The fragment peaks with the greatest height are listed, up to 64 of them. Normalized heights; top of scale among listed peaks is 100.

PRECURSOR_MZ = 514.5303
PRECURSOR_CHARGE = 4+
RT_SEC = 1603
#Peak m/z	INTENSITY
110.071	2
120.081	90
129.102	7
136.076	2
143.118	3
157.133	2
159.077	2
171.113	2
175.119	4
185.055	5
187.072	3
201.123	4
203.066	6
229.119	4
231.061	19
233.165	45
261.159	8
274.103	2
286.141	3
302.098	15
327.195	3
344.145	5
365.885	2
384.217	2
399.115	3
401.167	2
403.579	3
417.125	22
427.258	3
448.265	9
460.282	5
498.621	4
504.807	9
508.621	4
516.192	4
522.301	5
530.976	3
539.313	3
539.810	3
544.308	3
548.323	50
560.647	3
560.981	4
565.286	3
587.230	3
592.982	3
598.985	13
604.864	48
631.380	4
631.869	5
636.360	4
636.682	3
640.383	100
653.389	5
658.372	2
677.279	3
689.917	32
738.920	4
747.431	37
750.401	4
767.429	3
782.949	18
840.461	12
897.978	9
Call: FLDDADVALSLKNPPRQR
Certainty: high, 99%
Next best: none close
Modified residues: none; Theoretical neutral mass: 2054.0909 Da; Cleavages seen: 14 of 17; Protein's organism: Akkermansia muciniphila; Order not fixed by the main ion series: P14-Q17
Annotation: 120.081 imm F | 143.118 internal-VA-CO | 159.077 internal-DA-CO | 171.113 internal-VA | 175.119 y(1) | 187.072 internal-DA | 201.123 internal-LS | 203.066 internal-DD-CO | 229.119 internal-LD | 231.061 internal-DD | 233.165 a(2) | 261.159 b(2) | 286.141 internal-ADV | 302.098 internal-DDA | 327.195 y(5)++ | 344.145 internal-LDD | 365.885 y(9)+++ | 384.217 y(6)++ | 401.167 internal-DADV | 403.579 y(10)+++ | 417.125 internal-DDAD | 427.258 y(11)+++ | 448.265 y(7)++ | 460.282 y(12)+++ | 498.621 y(13)+++ | 504.807 y(8)++ | 522.301 y(14)+++ | 539.810 y(9)-NH3++ | 548.323 y(9)++ | 560.647 y(15)+++ | 560.981 y(15)+++ iso1 | 598.985 y(16)+++ | 604.864 y(10)++ | 631.380 y(11)-H2O++ | 631.869 y(11)-NH3++ | 636.360 y(5)-NH3 | 636.682 y(17)+++ | 640.383 y(11)++ | 653.389 y(5) | 677.279 b(6) | 689.917 y(12)++ | 738.920 y(13)-NH3++ | 747.431 y(13)++ | 767.429 y(6) | 782.949 y(14)++ | 840.461 y(15)++ | 897.978 y(16)++

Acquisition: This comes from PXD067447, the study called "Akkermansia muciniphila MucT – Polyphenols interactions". Sample from Akkermansia muciniphila ATCC BAA-835. The protease used was trypsin. Setup: Orbitrap Exploris 480, HCD.